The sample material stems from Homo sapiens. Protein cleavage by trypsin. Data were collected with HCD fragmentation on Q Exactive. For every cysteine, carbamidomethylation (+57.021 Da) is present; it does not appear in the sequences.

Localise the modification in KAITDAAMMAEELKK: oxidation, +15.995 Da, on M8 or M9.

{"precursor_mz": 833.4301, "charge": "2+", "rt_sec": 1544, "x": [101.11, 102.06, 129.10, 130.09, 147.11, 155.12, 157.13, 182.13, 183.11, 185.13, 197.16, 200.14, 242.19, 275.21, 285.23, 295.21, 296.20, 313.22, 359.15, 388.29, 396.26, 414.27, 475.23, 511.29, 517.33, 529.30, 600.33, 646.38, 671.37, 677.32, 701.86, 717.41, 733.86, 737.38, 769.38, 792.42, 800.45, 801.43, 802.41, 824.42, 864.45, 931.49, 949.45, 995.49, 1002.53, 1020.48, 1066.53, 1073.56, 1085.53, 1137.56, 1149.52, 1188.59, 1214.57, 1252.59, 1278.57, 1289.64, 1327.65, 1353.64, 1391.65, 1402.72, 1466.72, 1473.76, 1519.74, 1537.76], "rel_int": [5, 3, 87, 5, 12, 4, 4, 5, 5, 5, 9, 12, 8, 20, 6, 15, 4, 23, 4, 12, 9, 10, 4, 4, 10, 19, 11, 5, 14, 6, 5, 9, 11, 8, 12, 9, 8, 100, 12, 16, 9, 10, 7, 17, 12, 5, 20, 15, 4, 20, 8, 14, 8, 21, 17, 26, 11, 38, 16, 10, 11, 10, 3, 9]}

b8 at 802.41 and y7 at 864.45: consistent with M9, not with M8. The site of modification is M9; the peptide is KAITDAAMM[Oxidation]AEELKK.

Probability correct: 99%
Peak assignments:
101.11  a1
102.06  immonium E
129.10  y1-H2O
130.09  y1-NH3
147.11  y1
157.13  int. AI-CO
182.13  b2-H2O
183.11  b2-NH3
185.13  int. AI
200.14  b2
242.19  int. LK
275.21  y2
285.23  a3
295.21  b3-H2O
296.20  b3-NH3
313.22  b3
359.15  int. TDAA
388.29  y3
396.26  b4-H2O
414.27  b4
475.23  b9²⁺
511.29  b5-H2O
517.33  y4
529.30  b5
600.33  b6
646.38  y5
671.37  b7
677.32  y12²⁺
701.86  y13-CH4SO²⁺
717.41  y6
733.86  y13²⁺
737.38  y14-CH4SO²⁺
769.38  y14²⁺
800.45  y7-CH4SO
801.43  precursor-CH4SO²⁺
802.41  b8
824.42  precursor-H2O²⁺
864.45  y7
931.49  y8-CH4SO
949.45  b9
995.49  y8
1002.53  y9-CH4SO
1020.48  b10
1066.53  y9
1073.56  y10-CH4SO
1085.53  b11-CH4SO
1137.56  y10
1149.52  b11
1188.59  y11-CH4SO
1214.57  b12-CH4SO
1252.59  y11
1278.57  b12
1289.64  y12-CH4SO
1327.65  b13-CH4SO
1353.64  y12
1391.65  b13
1402.72  y13-CH4SO
1466.72  y13
1473.76  y14-CH4SO
1519.74  b14
1537.76  y14